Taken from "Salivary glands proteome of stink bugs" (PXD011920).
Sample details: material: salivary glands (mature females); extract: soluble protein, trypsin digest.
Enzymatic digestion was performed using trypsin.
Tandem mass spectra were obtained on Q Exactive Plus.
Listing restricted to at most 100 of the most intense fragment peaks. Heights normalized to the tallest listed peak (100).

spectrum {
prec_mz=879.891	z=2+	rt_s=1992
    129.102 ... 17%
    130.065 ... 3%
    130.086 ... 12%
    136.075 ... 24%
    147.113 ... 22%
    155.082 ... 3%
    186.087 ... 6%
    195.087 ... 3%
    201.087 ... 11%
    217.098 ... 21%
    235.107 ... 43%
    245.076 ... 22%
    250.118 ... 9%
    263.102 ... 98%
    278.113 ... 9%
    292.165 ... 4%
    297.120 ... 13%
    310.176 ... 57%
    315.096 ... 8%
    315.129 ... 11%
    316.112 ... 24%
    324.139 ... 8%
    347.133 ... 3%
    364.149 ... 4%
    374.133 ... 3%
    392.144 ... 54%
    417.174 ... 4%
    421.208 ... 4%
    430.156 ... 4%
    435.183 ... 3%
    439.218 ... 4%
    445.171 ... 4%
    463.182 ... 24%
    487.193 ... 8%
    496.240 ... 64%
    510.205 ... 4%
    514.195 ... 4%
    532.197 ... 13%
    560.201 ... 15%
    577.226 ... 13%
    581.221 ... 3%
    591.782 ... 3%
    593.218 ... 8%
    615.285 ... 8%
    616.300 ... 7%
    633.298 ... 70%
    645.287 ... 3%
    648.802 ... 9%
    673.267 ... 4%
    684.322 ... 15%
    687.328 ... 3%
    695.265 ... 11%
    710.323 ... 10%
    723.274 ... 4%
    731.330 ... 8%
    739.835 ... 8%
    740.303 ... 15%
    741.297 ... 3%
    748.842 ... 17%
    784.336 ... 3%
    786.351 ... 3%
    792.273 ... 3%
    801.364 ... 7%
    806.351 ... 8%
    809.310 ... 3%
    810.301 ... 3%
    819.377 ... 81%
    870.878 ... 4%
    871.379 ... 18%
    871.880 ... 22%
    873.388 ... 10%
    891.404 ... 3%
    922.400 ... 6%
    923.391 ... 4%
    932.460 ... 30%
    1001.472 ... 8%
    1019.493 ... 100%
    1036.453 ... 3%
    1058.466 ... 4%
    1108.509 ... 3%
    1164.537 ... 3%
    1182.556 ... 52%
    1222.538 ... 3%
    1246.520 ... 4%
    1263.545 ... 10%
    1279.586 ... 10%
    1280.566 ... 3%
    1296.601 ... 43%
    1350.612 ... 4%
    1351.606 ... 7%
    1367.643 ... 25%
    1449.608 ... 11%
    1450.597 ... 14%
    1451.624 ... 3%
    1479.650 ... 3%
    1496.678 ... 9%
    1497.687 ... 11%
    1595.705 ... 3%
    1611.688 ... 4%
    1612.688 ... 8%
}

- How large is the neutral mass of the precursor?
  The neutral mass is 1757.767 Da, from (m/z − 1.00728) × 2.

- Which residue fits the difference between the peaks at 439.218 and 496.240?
  The step is 57.022; glycine (G) has residue mass 57.021 and matches it.

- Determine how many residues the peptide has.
  A total of 14 residues.

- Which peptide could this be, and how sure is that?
  FDEANYSIWHGEYK
Certainty: 99%

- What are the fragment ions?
  1019.493 → y8
263.102 → b2
819.377 → y6
633.298 → y5
496.240 → y4
310.176 → y2
392.144 → b3
1182.556 → y9
1296.601 → y10
235.107 → a2
932.460 → y7
1367.643 → y11
463.182 → b4
316.112 → internal DEA
136.075 → immonium Y
147.113 → y1
871.880 → precursor-NH3 2+ M+1
245.076 → internal DE
871.379 → precursor-NH3 2+
129.102 → y1-H2O
748.842 → y12 2+
684.322 → y11 2+
560.201 → b5-NH3
297.120 → internal EAN-H2O
577.226 → b5
130.086 → y1-NH3
1497.687 → y12 M+1
1449.608 → b12
315.129 → internal EAN
201.087 → internal EA
1263.545 → b10
278.113 → internal NY
648.802 → y10 2+
250.118 → internal NY-CO
1496.678 → y12
615.285 → y5-H2O
806.351 → y13 2+
487.193 → internal HGEY
739.835 → y12-H2O 2+
801.364 → y6-H2O
186.087 → internal AN
922.400 → b8-H2O
364.149 → a3
1246.520 → b10-NH3
292.165 → y2-H2O
421.208 → y3-H2O
445.171 → b4-H2O
439.218 → y3
870.878 → precursor-H2O 2+
430.156 → internal DEAN
1350.612 → y11-NH3
510.205 → internal WHGE
1164.537 → y9-H2O
1479.650 → y12-NH3
591.782 → y9 2+
809.310 → b7-H2O
374.133 → b3-H2O
810.301 → b7-NH3
195.087 → internal HG

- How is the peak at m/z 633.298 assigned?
  At m/z 633.298: y5, corresponding to the last 5 residues (HGEYK), charge 1+.

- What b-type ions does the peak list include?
  b2, b3, b4, b5, b10 and b12.